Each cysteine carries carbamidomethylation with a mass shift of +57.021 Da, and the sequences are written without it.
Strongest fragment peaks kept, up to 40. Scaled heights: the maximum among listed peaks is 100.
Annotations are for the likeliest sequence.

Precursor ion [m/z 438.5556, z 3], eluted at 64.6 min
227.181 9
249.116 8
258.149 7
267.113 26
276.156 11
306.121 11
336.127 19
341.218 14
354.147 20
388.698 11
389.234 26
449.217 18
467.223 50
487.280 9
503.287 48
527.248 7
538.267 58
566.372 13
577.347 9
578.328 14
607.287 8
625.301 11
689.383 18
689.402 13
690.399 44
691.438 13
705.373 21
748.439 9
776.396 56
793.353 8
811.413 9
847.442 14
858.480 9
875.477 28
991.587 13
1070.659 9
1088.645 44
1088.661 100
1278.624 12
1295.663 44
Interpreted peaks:
276.156 → y2+ +EK
389.234 → y3+ +L
503.287 → y4+ +N
776.396 → y6+ +SW
388.698 → y6++
847.442 → y7+ +A
267.113 → b2+ +HE
354.147 → b3+ +S
467.223 → b4+ +L
538.267 → b5+ +A
625.301 → b6+ +S
258.149 → y2-H2O+
336.127 → b3-H2O+
449.217 → b4-H2O+
607.287 → b6-H2O+
793.353 → b7-H2O+
Proposed peptide: HESLASWNLEK (0.99)
Formula: C58H88N16O19
Monoisotopic mass: 1312.6412 Da
Mass error: +2.9 ppm
Intensity explained: 45%
Bonds covered: 8 of 10
From protein: Protein FAM162A isoform X1 (LOC108709281, A0A1L8H5J9)
Position in protein: 135-145
Taxon: Xenopus laevis
Measured neutral mass: 1312.645 Da
Stretches of unproven order: H1-E2, E10-K11

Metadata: Organism of origin: Xenopus laevis. Conditions of this sample: material: chromatin immunoprecipitate from sperm nuclei replicated in egg extract; extract: formaldehyde cross-linked chromatin immunoprecipitation, in-gel tryptic digest. The sample was digested using trypsin. Tandem mass spectra were obtained on TripleTOF 4600.